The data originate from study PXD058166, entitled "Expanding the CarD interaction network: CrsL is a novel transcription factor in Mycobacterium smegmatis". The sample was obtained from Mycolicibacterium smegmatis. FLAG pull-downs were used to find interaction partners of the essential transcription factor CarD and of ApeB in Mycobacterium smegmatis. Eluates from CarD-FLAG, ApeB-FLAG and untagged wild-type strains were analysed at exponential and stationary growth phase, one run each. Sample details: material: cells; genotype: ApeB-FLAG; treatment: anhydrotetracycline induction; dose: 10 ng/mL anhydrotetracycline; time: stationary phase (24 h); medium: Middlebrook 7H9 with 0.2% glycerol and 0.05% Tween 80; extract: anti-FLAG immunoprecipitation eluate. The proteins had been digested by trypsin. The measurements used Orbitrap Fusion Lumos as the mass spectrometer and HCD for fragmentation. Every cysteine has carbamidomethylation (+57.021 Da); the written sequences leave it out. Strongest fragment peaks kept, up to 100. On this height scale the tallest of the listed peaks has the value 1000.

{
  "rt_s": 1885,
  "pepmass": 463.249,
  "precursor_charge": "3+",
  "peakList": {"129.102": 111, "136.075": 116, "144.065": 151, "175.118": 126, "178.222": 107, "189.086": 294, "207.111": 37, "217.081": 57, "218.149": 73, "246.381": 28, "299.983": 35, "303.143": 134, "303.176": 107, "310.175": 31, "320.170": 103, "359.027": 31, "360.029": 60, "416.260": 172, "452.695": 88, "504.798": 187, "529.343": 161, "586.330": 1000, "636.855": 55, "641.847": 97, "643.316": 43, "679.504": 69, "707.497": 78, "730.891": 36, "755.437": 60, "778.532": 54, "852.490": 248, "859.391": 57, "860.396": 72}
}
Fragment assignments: y9^2 (586.330), a2 (189.086), y7 (852.490), y8^2 (504.798), y3 (416.260), y4 (529.343), y1 (175.118), Y immonium (136.075), y2 (303.176), int(YR) (320.170), y6 (755.437), b2 (217.081), b7 (859.391), y10^2 (636.855)
Best match: DTYRPPEILQR, very high, 99%
Formula: C61H98N18O19
Bond coverage: 9 of 10
Source protein: Acyltransferase plsB1 (MSMEI_4586, I7FQL6)